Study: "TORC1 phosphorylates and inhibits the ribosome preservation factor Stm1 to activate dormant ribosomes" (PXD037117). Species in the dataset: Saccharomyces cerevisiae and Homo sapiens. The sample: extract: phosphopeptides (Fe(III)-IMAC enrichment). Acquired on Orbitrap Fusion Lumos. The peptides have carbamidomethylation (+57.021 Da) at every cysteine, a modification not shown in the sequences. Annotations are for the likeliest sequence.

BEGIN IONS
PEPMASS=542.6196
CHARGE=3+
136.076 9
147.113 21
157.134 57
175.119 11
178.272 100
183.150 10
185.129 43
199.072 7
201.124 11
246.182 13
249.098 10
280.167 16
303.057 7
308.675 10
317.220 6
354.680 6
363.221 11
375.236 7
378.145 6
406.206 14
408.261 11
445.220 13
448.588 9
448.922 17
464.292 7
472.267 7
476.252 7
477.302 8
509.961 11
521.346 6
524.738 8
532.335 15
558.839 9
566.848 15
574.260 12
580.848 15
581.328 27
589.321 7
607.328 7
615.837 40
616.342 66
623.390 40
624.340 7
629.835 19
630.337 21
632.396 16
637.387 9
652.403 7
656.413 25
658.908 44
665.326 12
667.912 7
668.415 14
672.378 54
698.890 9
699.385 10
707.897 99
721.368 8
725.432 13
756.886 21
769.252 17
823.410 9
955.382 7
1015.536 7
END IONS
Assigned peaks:
- y1 +K, 147.113
- y2 +V, 246.182
- y3 +A, 317.220
- y6 +PNK, 656.413
- y7 +S[Phospho], 823.410
- y8++ +K, 476.252
- y10++ +PL, 581.328
- y12++ +IS[Phospho], 721.368
- y13++ +A, 756.886
- b2 +IA, 185.129
- y7-H3PO4, 725.432
- y7-H3PO4++, 363.221
- y10-H3PO4++, 532.335
- y11-H3PO4++, 615.837
- y12-H3PO4++, 672.378
- y13-H3PO4++, 707.897
- b5-H3PO4, 464.292
- a2, 157.134
- precursor-H3PO4+++, 509.961
- internal IS[Phospho]P, 378.145
Shortlist: {"IAIS[Phospho]PLKS[Phospho]PNKAVK": "99%"}
PTMs: phosphorylation on S4 and phosphorylation on S8; Calculated monoisotopic mass: 1624.8355 Da; Measured neutral mass: 1624.837 Da